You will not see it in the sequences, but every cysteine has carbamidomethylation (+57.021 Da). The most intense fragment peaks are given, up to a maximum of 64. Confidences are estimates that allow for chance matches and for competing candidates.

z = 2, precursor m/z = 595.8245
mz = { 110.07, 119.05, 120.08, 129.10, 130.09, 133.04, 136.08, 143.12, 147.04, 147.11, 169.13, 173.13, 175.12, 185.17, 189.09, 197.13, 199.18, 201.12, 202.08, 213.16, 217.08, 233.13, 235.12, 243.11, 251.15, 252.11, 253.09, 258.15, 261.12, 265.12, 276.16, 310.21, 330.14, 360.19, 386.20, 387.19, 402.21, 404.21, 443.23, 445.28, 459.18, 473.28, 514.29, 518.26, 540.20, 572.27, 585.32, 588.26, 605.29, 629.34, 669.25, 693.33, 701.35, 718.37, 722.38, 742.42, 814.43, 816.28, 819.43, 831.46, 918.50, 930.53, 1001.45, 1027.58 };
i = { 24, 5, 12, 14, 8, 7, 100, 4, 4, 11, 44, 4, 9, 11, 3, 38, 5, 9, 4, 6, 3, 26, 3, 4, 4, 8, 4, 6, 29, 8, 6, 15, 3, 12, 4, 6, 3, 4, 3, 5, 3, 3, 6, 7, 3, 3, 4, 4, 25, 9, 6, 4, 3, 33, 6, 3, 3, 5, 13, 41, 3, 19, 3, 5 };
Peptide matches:
1. YPVILSNQEK 0.99
Mods: none | Elemental formula: C54H87N13O17 | Calculated monoisotopic mass: 1189.6343 Da | Cleavages seen: 9 of 9
Assignments: 129.10 = y1-H2O | 130.09 = y1-NH3 | 136.08 = imm(Y) | 147.11 = y1 | 169.13 = int(PV-CO) | 173.13 = int(LS-CO) | 185.17 = int(VI-CO) | 197.13 = int(PV) | 201.12 = int(LS) | 213.16 = int(VI) | 233.13 = a2 | 243.11 = int(NQ) | 258.15 = y2-H2O | 261.12 = b2 | 276.16 = y2 | 310.21 = int(PVI) | 330.14 = int(SNQ) | 360.19 = b3 | 386.20 = y3-H2O | 387.19 = y3-NH3 | 404.21 = y3 | 443.23 = int(LSNQ) | 445.28 = a4 | 459.18 = int(SNQE) | 473.28 = b4 | 514.29 = y9 2+ | 518.26 = y4 | 588.26 = y5-NH3 | 605.29 = y5 | 701.35 = y6-NH3 | 718.37 = y6 | 814.43 = y7-NH3 | 831.46 = y7 | 930.53 = y8 | 1027.58 = y9

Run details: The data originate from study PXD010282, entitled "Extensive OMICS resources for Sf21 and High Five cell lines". The study's record names Spodoptera frugiperda and Trichoplusia ni. Sample details: strain: Sf21; material: cells; extract: tryptic peptides, high pH reversed-phase prefractionated; method: MaxQuant Andromeda peak list, HCD FTMS. Enzyme used for proteolysis: trypsin. Processing: isotope clusters collapsed and converted to charge 1; other peaks left as measured.